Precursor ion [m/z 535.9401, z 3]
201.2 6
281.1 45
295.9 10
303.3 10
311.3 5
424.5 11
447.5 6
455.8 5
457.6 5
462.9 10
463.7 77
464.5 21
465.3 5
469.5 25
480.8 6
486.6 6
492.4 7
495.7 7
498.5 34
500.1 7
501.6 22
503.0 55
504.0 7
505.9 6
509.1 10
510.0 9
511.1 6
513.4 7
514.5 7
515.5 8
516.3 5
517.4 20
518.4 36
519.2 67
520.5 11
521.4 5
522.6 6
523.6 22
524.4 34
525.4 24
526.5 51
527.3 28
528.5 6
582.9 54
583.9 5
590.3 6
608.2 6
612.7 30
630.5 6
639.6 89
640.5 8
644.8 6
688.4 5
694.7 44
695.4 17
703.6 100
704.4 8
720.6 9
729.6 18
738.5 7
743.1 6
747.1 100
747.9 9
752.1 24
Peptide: LSQLDSDKEASEKR - confident, 99%
Chemical formula: C65H112N20O27
Monoisotopic mass: 1604.8006 Da
Measured neutral mass: 1604.798 Da
Peaks accounted for:
| m/z | ion |
|---|---|
| 201.2 | b2+ |
| 295.9 | y5++ |
| 303.3 | y2+ |
| 424.5 | y7++ |
| 469.5 | y12+++ |
| 498.5 | y13+++ |
| 509.1 | b9++ |
| 519.2 | y4+ |
| 582.9 | y10++ |
| 590.3 | y5+ |
| 639.6 | y11++ |
| 703.6 | y12++ |
| 747.1 | y13++ |

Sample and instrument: In terms of species, the sample is from Magallana gigas. Sample conditions: material: gill mitochondria; extract: phosphoprotein-enriched mitochondrial proteins. Digest: trypsin. Fragment tolerance: 0.5 m/z.